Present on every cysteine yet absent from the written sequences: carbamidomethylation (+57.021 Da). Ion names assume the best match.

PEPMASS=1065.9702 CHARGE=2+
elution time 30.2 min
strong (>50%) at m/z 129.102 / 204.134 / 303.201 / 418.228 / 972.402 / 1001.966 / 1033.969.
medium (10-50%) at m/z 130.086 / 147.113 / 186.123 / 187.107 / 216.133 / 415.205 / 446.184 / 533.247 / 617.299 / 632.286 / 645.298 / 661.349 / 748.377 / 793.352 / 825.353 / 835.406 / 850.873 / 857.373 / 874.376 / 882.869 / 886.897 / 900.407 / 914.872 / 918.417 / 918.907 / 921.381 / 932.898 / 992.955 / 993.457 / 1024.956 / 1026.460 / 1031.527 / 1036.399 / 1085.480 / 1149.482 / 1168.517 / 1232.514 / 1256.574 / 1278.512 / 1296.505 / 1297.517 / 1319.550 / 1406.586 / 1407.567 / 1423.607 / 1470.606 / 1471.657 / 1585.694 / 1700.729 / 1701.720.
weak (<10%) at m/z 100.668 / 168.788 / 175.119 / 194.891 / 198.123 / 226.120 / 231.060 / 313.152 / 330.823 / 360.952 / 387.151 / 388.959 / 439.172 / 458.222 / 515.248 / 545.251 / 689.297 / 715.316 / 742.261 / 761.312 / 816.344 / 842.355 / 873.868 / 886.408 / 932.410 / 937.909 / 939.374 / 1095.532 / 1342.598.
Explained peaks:
147.113: y1
204.134: y2
303.201: y3
418.228: y4
533.247: y5
661.349: y6
748.377: y7
835.406: y8
1095.532: y10
415.205: b3
645.298: b5
921.381: b7
1036.399: b8
1149.482: b9
1296.505: b10
1470.606: b12
914.872: b15++
129.102: y1-H2O
130.086: y1-NH3
186.123: y2-H2O
187.107: y2-NH3
515.248: y5-H2O
1031.527: y10-CH4SO
857.373: b7-CH4SO
972.402: b8-CH4SO
1085.480: b9-CH4SO
1232.514: b10-CH4SO
1278.512: b10-H2O
1319.550: b11-CH4SO
1406.586: b12-CH4SO
617.299: a5
1033.969: precursor-CH4SO++
387.151: int(DDVG)
446.184: int(SKDD)
458.222: int(KDDV)
1297.517: b10 isotope
Best hit: [Gln->pyro-Glu]-QFRTEM[Oxidation]EDLM[Oxidation]SSKDDVGK
Certainty: 99%
Mods: cyclisation to pyroglutamate on the N-terminus, oxidation on M6 and oxidation on M10
Theoretical neutral mass: 2129.9245 Da
Error: +0.6 ppm
Cleavages seen: 13 of 17
Protein: Myosin-9 (Myh9, Q8VDD5)
Position in protein: 1501-1518
Neutral mass: 2129.926 Da
Residues the ladder does not order: Q1-R3, T4-E5, M6-E7

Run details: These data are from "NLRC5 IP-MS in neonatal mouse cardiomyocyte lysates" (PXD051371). The analysed material came from Mus musculus. Digestion: trypsin. Instrument = Q Exactive HF; fragmentation = HCD.